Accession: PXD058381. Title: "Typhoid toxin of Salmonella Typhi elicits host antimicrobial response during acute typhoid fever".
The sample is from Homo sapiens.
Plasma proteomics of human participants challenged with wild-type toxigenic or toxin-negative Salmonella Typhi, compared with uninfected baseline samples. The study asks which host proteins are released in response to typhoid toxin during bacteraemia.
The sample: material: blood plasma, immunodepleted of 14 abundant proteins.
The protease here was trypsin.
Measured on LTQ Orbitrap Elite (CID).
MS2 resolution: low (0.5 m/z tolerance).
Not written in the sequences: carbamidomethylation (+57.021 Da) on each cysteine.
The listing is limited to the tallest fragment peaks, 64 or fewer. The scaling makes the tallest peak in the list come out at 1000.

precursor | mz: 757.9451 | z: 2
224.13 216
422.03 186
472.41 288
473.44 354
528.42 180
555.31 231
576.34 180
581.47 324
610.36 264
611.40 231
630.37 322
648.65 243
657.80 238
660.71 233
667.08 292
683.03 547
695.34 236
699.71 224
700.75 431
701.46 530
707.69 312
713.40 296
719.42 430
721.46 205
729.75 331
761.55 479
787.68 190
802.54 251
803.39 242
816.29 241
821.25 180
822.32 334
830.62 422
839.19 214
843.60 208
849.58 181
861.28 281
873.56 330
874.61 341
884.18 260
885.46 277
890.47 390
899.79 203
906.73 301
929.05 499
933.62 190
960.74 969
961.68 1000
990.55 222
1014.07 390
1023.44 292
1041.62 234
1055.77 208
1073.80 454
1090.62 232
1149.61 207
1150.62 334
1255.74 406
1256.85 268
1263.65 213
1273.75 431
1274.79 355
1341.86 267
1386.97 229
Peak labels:
- y5, 630.37
- y6 +A, 701.46
- y7 +T, 802.54
- y8 +A, 873.56
- y9 +S, 960.74
- y10 +L, 1073.80
- y12 +AE, 1273.75
- y13 +I, 1386.97
- b5, 555.31
- b7 +SA, 713.40
- b9 +TA, 885.46
- b12 +QEI, 1255.74
- b2-H2O, 224.13
- b12+i, 1256.85
- y12+i, 1274.79
Assignment: KIAELSATAQEIIK
Certainty: very strong, 99%
Chemical formula: C67H119N17O22
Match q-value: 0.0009
Protein: Apolipoprotein B-100 (APOB, P04114)
Location: 4465-4478
Measured neutral mass: 1513.876 Da
Order not shown by the fragments: A3-E4, Q10-I12, I13-K14